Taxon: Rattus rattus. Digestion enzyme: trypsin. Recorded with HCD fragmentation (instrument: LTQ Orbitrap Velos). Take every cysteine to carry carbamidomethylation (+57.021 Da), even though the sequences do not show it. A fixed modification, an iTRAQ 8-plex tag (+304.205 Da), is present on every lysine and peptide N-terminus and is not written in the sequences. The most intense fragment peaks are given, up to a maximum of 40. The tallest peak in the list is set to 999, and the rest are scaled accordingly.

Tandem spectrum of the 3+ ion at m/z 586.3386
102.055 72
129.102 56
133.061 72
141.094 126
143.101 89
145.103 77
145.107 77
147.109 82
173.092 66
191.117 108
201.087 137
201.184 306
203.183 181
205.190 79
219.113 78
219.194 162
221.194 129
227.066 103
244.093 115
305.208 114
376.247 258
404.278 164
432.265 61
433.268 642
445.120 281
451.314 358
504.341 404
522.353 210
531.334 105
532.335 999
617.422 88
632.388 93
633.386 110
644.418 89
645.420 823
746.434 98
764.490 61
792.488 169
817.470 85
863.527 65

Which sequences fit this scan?
1) AGVLFAEDQAK: 99%

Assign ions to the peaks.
{"imm E": 102.06, "int AE-CO": 173.09, "int FA-CO": 191.12, "int AE": 201.09, "int FA": 219.11, "int DQ": 244.09, "whole tag": 305.21, "b1+": 376.25, "b2+": 433.27, "y1+": 451.31, "a3+": 504.34, "y2+": 522.35, "b3+": 532.34, "a4+": 617.42, "y3-NH3+": 633.39, "b4+": 645.42, "a5+": 764.49, "b5+": 792.49, "b6+": 863.53}

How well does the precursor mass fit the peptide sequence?
Theoretical m/z 586.3400; mass error -2.3 ppm.

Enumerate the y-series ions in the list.
y1 and y2.

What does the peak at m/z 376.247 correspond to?
Peak m/z 376.247 -> b1+: the first residue (A), charge 1+.